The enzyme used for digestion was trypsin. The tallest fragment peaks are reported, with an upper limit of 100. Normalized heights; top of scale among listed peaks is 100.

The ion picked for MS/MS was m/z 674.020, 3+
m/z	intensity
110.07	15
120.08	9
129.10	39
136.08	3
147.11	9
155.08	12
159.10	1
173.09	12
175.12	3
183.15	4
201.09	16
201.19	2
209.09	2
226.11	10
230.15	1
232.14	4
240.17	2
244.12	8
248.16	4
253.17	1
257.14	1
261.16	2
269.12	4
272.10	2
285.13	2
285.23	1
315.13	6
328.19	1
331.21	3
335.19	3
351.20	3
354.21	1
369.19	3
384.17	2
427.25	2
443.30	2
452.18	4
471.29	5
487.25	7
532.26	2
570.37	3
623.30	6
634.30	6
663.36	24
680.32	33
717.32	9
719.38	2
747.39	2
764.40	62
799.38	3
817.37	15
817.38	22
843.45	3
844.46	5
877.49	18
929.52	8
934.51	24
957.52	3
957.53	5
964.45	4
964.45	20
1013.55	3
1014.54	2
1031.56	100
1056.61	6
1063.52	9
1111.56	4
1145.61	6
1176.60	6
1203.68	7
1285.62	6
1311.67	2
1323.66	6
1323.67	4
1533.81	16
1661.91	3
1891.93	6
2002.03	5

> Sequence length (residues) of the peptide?
19 amino acid residues.

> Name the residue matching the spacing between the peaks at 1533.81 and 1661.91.
The residue mass of lysine (K) is 128.09, which matches the gap of 128.10.

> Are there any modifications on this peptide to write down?
The answer is no.

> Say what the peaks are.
{"y1 +K": 147.11, "y2 +T": 248.16, "y3 +S": 335.19, "y7": 623.30, "y8 +G": 680.32, "y9 +H": 817.38, "y10 +F": 964.45, "y11 +V": 1063.52, "y11^2": 532.26, "y12 +L": 1176.60, "y13 +F": 1323.67, "y15 +PL": 1533.81, "y16 +K": 1661.91, "b4": 487.25, "b7 +PLF": 844.46, "b8 +L": 957.53, "b9 +V": 1056.61, "b10 +F": 1203.68, "y1-18": 129.10, "y2-18": 230.15, "y9-18": 799.38, "b13-17^2": 719.38, "internal PLFLV": 570.37, "imm(H)": 110.07, "imm(F)": 120.08}

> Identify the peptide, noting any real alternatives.
KDDKPLFLVFHGGSGSSTK
Certainty: near certain, 99%